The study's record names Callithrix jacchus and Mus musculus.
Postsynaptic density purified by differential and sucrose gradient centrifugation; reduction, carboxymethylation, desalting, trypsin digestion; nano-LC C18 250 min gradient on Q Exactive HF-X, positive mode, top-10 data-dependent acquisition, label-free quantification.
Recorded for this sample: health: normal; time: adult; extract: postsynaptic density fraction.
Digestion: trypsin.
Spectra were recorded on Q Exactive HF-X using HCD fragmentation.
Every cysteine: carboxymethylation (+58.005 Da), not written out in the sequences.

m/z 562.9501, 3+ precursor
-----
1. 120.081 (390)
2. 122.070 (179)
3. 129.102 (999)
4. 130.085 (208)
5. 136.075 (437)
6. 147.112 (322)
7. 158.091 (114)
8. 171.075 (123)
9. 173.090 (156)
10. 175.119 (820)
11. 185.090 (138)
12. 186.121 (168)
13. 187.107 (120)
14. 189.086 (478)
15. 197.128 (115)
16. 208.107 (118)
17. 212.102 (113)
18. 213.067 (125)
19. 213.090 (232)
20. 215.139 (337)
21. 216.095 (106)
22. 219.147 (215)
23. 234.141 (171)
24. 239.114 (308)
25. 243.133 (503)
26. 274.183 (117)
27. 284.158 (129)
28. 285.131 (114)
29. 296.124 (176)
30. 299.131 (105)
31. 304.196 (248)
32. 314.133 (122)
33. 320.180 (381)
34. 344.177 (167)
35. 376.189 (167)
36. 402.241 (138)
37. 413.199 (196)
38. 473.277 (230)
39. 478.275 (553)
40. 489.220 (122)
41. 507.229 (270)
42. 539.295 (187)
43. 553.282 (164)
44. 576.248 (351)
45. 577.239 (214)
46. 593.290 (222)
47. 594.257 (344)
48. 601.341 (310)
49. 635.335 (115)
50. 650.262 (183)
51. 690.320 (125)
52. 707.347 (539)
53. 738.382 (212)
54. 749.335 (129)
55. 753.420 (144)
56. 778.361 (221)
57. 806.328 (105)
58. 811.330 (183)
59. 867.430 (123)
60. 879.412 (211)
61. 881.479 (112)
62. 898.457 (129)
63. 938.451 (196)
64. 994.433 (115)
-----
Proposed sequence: KCTASSLAEHQANLR
Posterior probability: 0.80
Measured neutral mass: 1685.828 Da
Explained peaks: y1-17 (158.091), y1 (175.119), y3 (402.241), y4 (473.277), y5 (601.341), y6 (738.382), b7 (749.335), y7 (867.430)